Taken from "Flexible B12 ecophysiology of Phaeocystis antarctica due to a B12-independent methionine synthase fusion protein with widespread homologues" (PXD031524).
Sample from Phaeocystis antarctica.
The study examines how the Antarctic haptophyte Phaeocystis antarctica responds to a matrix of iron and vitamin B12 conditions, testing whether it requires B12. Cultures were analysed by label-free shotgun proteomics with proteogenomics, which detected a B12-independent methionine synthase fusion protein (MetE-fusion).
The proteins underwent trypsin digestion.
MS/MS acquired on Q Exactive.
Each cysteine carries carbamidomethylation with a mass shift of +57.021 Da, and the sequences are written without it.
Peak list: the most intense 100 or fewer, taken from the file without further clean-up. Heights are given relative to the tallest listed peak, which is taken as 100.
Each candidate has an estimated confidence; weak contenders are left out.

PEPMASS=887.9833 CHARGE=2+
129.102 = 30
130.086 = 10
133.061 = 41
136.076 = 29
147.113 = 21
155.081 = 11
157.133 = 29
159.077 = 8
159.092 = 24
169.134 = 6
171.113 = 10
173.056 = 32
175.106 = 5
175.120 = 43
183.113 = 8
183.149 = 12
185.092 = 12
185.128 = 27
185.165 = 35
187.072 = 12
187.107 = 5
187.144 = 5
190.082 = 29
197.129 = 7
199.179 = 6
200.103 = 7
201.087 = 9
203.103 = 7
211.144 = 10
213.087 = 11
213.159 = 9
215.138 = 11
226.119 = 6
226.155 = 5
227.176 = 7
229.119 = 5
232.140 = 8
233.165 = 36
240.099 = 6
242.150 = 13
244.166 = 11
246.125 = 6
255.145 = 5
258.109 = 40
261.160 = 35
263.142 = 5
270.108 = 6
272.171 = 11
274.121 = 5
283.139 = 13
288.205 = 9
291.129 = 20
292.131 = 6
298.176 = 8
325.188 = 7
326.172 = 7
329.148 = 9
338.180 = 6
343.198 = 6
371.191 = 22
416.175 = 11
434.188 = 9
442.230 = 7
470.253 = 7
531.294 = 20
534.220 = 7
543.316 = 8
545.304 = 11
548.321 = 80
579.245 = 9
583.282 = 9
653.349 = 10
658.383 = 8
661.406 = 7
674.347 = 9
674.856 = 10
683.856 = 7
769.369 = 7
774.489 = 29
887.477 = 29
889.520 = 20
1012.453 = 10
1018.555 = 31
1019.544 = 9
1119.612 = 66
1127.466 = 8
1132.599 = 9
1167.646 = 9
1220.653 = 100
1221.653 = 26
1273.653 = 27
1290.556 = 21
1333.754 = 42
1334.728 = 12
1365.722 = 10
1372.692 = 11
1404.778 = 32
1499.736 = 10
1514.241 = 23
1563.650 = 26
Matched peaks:
175.120 → y_1
338.180 → y_2
548.321 → y_4
661.406 → y_5
774.489 → y_6
1018.555 → y_8
1119.612 → y_9
1220.653 → y_10
1333.754 → y_11
1404.778 → y_12
185.128 → b_2
242.150 → b_3
371.191 → b_4
442.230 → b_5
531.294 → y_4-17
157.133 → a_2
343.198 → a_4
240.099 → GEA-18 internal
258.109 → GEA internal
136.076 → Y immonium
1221.653 → y_10 isotope
Assignment: ALGEALTTEDLLPLYR (prob. 99%)
Chemical formula: C80H131N19O26
Precursor mass error: +0.4 ppm
Intensity explained: 40%
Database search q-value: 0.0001
Order not shown by the fragments: A1-L2, E9-D10, P13-L14